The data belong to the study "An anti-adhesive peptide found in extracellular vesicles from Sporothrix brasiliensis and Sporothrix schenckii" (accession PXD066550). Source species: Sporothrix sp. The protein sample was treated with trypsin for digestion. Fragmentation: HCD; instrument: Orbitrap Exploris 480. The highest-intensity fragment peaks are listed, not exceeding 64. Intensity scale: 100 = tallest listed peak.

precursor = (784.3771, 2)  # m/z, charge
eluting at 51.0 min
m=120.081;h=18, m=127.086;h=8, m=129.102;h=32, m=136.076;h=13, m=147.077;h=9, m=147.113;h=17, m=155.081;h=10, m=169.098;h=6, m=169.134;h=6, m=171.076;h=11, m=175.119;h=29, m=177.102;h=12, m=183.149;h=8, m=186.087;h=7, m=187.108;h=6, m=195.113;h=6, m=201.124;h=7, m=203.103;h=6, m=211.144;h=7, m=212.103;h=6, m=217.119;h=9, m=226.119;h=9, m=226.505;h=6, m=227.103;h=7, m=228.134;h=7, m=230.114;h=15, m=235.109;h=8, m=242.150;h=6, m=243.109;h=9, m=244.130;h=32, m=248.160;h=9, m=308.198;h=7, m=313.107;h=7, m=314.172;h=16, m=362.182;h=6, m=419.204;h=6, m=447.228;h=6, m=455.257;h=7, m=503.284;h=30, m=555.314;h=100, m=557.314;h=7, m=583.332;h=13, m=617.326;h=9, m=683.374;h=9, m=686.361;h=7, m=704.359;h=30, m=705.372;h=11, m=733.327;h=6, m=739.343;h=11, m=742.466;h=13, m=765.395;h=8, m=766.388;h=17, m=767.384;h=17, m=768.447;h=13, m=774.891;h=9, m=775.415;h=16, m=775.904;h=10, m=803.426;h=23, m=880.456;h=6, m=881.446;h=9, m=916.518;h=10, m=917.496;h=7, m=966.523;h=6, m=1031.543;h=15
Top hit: GFGGAM[Oxidation]DLVSNPSATK, firm, 99%
Molecular formula: C66H106N18O24S
Monoisotopic mass: 1566.7348 Da
Share of listed intensity explained: 26%
Bond coverage: 8 of 15
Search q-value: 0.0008
Measured neutral mass: 1566.740 Da
What each peak is: 120.081 is immonium F | 129.102 is y1-H2O | 147.113 is y1 | 177.102 is a2 | 186.087 is int. GGA | 248.160 is y2 | 503.284 is y5 | 617.326 is y6 | 704.359 is y7 | 803.426 is y8 | 916.518 is y9 | 1031.543 is y10